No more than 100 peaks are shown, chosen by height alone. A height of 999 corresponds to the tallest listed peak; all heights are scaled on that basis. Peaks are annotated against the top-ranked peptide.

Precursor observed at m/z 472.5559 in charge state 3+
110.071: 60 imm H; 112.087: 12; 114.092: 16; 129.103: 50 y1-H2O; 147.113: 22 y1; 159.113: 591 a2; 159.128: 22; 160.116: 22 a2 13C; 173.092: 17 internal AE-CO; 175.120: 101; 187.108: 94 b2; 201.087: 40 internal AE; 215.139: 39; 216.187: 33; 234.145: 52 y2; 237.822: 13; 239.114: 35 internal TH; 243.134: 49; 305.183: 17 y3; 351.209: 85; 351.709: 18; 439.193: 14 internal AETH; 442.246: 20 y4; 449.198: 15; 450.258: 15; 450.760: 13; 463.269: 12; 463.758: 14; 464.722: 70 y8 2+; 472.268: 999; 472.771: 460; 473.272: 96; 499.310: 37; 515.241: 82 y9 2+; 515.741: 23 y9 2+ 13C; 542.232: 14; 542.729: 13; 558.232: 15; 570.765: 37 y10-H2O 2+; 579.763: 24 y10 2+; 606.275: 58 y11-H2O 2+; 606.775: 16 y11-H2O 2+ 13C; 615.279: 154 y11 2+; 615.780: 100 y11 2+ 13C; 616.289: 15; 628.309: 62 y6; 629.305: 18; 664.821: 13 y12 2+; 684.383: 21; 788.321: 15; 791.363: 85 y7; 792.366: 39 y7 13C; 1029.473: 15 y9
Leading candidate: SVAETHYGEHASK
Conf.: 99%
Formula: C60H90N18O22 | Monoisotopic mass: 1414.6477 Da | Mass error: -1.3 ppm | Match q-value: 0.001 | Organism: Frankia alni | Order not shown by the fragments: G8-E9

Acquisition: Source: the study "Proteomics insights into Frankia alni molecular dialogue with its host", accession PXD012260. Sample source (organism): Frankia alni ACN14a. Recorded for this sample: strain: ACN14a. The protease used was trypsin. The peptides were measured on Q Exactive.